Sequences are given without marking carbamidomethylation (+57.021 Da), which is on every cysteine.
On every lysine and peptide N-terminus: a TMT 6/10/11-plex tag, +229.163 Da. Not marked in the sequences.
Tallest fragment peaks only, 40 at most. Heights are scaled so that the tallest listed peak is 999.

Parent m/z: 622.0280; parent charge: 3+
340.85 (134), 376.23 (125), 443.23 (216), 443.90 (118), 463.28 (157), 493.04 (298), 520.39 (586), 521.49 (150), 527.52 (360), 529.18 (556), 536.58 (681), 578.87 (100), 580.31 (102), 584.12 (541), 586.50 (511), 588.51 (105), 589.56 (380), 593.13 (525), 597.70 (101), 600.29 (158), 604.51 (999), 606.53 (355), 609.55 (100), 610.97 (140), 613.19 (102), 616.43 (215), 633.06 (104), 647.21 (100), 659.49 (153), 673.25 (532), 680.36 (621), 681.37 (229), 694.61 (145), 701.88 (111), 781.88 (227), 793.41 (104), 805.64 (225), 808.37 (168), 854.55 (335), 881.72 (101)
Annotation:
* 376.23 = y1+
* 463.28 = y2+
* 520.39 = y3+
* 680.36 = y4+
* 340.85 = y4++
* 793.41 = y5+
* 647.21 = y10++
* 443.23 = b6++
* 493.04 = b7++
* 536.58 = b8++
* 593.13 = b9++
* 673.25 = b10++
* 701.88 = b11++
* 527.52 = b8-H2O++
* 521.49 = y3+ iso1
* 681.37 = y4+ iso1
Interpretation: RVSIAEVSICGSK [99%]
Mass error: -1.7 ppm
Share of listed intensity explained: 45%
Bonds covered: 8 of 12
Observed mass: 1863.062 Da

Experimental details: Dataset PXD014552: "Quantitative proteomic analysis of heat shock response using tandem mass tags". The sample was sourced from Saccharomyces cerevisiae. Yeast proteome changes during the heat shock response were quantified with TMT 2-plex labelling to assess the precision of peptide-level quantitation using multinotch MS3. Each labelled mix combines two conditions, was fractionated by basic-pH reversed-phase chromatography, and was analysed as a series of fractions; three such experiments were run. Experimental condition: run type: fraction series; method: TMT 2-plex, multinotch SPS-MS3, Orbitrap Fusion; fraction: super-fraction 9. The fragment scans are low resolution (about ±0.5 m/z).